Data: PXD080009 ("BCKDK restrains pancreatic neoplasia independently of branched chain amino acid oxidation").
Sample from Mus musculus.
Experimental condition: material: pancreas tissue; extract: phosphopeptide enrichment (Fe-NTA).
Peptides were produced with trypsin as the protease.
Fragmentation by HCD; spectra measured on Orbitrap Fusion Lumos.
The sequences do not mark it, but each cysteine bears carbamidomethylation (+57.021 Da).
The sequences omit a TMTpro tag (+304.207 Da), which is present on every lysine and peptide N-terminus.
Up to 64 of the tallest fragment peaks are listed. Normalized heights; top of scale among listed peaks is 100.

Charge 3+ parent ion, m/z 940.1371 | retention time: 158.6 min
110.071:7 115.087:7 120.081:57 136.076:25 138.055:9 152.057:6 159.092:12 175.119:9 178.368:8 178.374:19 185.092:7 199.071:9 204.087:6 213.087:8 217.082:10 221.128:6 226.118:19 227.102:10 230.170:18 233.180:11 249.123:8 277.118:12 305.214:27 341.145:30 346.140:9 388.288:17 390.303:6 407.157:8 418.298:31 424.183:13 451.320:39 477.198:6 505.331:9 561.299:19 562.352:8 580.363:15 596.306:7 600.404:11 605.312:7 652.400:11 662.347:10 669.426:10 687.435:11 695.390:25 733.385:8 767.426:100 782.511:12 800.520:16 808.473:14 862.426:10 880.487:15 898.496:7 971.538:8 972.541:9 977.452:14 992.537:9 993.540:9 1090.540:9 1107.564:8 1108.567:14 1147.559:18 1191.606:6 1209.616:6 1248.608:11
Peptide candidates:
1) ISFDPQDTFESEFYLDEK (high)
Modifications: only the fixed ones
Formula: C117[13C]14H190N22[15N]4O42
Bond coverage: 11 of 17
Ions assigned:
F immonium 120.081
Y immonium 136.076
internal DP-CO 185.092
internal DT-H2O 199.071
internal DP 213.087
internal DT 217.082
internal TF-CO 221.128
internal PQ 226.118
internal TF 249.123
internal FE 277.118
tag ion 305.214
internal DPQ 341.145
a1+ 390.303
b1+ 418.298
y1+ 451.320
b2+ 505.331
y2-H2O+ 562.352
y2+ 580.363
b3+ 652.400
y3+ 695.390
b4+ 767.426
y4+ 808.473
y5+ 971.538
y5+ 13C 972.541
b6+ 992.537
b6+ 13C 993.540
b7-NH3+ 1090.540
b7+ 1107.564